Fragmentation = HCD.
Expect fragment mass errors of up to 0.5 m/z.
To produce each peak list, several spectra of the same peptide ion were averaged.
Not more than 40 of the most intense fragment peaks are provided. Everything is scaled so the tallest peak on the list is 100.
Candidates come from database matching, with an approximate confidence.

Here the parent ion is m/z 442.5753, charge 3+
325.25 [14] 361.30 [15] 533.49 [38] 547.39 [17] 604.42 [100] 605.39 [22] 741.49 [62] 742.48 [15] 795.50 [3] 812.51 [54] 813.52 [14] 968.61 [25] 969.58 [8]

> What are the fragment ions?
[(361.30, "y3"), (547.39, "y4"), (604.42, "y5"), (741.49, "y6"), (812.51, "y7"), (968.61, "y9"), (533.49, "y10++"), (795.50, "y7-NH3"), (605.39, "y5 isotope"), (742.48, "y6 isotope"), (813.52, "y7 isotope"), (969.58, "y9 isotope")]

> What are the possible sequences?
IFPGVAHGWSVR
Confidence: 99%
Alternative assignments: -

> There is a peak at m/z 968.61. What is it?
mz=968.61; ion=y9; description=the last 9 residues (GVAHGWSVR), charge 1+

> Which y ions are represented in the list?
y3, y4, y5, y6, y7, y9 and y10.

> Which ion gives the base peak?
m/z 604.42 is due to y5, that is, the last 5 residues (GWSVR), charge 1+.